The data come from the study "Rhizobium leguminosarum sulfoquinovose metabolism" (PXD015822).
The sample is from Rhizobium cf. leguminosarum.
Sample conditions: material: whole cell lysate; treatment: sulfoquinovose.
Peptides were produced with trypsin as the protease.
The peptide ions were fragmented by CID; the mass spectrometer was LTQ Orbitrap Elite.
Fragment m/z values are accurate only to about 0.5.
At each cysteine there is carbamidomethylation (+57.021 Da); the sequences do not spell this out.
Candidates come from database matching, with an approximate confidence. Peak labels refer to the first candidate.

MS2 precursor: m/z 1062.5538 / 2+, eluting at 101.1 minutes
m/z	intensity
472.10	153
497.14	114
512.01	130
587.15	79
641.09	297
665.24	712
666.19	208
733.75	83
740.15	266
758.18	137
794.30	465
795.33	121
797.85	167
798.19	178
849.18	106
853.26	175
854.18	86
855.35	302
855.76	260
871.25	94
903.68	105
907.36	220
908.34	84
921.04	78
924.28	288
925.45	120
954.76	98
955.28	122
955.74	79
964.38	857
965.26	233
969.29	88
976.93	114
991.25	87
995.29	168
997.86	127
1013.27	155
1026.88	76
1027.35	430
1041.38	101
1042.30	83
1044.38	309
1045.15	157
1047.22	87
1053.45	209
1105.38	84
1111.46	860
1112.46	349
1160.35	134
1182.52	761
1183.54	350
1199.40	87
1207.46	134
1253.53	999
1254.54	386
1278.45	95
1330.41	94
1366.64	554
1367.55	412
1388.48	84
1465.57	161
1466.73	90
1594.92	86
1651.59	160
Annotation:
y4: 497.14
b5-H2O: 512.01
b6-H2O: 641.09
y6: 665.24
y6 13C: 666.19
b7-H2O: 740.15
b7: 758.18
y7: 794.30
y7 13C: 795.33
y15²⁺: 797.85
b8-H2O: 853.26
b8-H2O 13C: 854.18
y16²⁺: 855.35
b8: 871.25
y8: 907.36
y8 13C: 908.34
b9-H2O: 924.28
b9-H2O 13C: 925.45
y9: 964.38
y9 13C: 965.26
y18²⁺: 969.29
b10-H2O: 995.29
y19²⁺: 997.86
b10: 1013.27
p-H2O²⁺: 1053.45
y10: 1111.46
y10 13C: 1112.46
b11: 1160.35
y11: 1182.52
y11 13C: 1183.54
b12-H2O: 1199.40
y12: 1253.53
y12 13C: 1254.54
b13: 1330.41
y13: 1366.64
y13 13C: 1367.55
y14: 1465.57
y14 13C: 1466.73
Peptide call: EGLDDEVLAAFGIEPAPKPR
Conf.: very strong
Modifications: none | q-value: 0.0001 | Neutral mass: 2123.093 Da